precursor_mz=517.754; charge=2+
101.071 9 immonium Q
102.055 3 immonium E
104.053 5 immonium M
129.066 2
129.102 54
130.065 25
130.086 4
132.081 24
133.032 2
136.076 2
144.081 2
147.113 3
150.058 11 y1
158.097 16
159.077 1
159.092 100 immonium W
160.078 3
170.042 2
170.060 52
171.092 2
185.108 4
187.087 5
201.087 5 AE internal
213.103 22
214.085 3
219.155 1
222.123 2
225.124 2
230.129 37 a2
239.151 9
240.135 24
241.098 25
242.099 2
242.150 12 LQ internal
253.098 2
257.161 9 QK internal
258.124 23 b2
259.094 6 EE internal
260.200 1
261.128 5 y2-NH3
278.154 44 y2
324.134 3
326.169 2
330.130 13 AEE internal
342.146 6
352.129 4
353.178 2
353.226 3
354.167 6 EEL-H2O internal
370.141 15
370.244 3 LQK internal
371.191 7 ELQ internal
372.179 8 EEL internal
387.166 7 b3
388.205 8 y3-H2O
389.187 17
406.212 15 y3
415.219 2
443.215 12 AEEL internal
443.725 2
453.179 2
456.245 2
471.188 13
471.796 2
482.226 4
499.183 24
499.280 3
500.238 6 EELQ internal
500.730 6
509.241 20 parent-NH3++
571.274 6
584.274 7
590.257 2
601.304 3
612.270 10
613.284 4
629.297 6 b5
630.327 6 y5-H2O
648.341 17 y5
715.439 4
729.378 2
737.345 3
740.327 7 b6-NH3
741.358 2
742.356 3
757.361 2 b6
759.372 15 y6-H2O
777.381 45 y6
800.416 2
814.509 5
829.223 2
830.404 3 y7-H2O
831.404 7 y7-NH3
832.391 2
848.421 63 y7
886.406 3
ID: WAEELQKM (0.99)
Modifications: none; Chemical formula: C46H71N11O14S; Calculated monoisotopic mass: 1033.4903 Da; Matched intensity: 54%; Cleavages seen: 6 of 7; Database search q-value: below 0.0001; Taxon: Methanococcus maripaludis; Residues whose order the peaks leave open: E4-L5

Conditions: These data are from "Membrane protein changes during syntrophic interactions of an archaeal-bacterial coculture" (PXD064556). Organisms in this study: Nitratidesulfovibrio vulgaris str. Hildenborough and Methanococcus maripaludis S2. Experimental condition: treatment: monoculture; material: whole cells; medium: CCMA medium, anaerobic, 37 °C; time: stationary phase. Digest: trypsin. Instrument and fragmentation method: Orbitrap Exploris 480, HCD.